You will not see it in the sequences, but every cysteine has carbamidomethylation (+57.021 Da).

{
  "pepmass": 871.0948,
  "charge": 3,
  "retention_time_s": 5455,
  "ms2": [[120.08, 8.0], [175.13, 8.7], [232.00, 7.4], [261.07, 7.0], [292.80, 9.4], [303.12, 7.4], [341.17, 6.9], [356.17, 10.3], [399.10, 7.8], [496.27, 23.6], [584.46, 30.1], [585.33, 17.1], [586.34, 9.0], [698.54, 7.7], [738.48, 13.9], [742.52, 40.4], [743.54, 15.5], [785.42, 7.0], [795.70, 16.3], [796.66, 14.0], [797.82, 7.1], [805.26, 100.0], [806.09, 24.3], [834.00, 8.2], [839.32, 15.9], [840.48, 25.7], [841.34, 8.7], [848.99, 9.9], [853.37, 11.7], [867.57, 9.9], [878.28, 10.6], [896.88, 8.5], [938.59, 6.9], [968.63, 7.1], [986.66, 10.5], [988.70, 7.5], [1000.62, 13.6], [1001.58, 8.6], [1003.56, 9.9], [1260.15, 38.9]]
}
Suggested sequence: FAPEETQLSPPWDLEEGTPALAGR (confidence 90%)
Mods: none
Chemical formula: C117H175N29O39
Theoretical neutral mass: 2610.2602 Da
Error: +0.9 ppm
Bond coverage: 6 of 23
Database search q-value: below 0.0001
Source protein: Uncharacterized protein (TGME49_314265, S8G2Q6)
Taxon: Toxoplasma gondii
Residues whose order the peaks leave open: F1-S9, P10-L14, G17-T18, P19-L21, A22-G23
Peaks accounted for:
mz,ion
175.13,y1
303.12,y3
584.46,y6
292.80,y6²⁺
742.52,y8
1000.62,y10
805.26,y15²⁺
1003.56,b9
785.42,b7-H2O
120.08,immonium F
743.54,y8 iso1
1001.58,y10 iso1

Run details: Origin (species): Toxoplasma gondii. Protease: trypsin. Tandem mass spectra were obtained on Orbitrap Eclipse. Expect fragment mass errors of up to 0.5 m/z.